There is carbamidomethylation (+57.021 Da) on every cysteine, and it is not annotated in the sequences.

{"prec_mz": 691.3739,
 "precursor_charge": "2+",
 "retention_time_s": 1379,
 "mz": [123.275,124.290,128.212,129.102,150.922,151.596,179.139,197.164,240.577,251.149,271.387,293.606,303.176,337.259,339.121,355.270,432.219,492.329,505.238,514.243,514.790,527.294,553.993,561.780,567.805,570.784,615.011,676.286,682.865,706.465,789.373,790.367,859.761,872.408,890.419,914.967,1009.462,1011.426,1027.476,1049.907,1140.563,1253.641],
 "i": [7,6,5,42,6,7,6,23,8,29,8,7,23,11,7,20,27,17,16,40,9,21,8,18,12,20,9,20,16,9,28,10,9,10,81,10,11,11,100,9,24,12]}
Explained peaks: 303.176 = y2, 432.219 = y3, 676.286 = y5, 789.373 = y6, 890.419 = y7, 1027.476 = y8, 514.243 = y8²⁺, 1140.563 = y9, 570.784 = y9²⁺, 1253.641 = y10, 355.270 = b3, 492.329 = b4, 706.465 = b6, 872.408 = y7-H2O, 1009.462 = y8-H2O, 505.238 = y8-H2O²⁺, 561.780 = y9-H2O²⁺, 337.259 = b3-H2O, 682.865 = p-NH3²⁺, 251.149 = internal-IH
Possible peptides: {"KIIHTLEDEQR": "99%"}
Modifications: none
Molecular formula: C59H100N18O20
Intensity explained: 69%
Taxon: Flavobacterium johnsoniae

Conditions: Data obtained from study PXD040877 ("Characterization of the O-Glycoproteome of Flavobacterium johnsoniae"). The sample derives from Flavobacterium johnsoniae UW101. Enzymatic digestion was performed using trypsin. MS used: Orbitrap Fusion Lumos.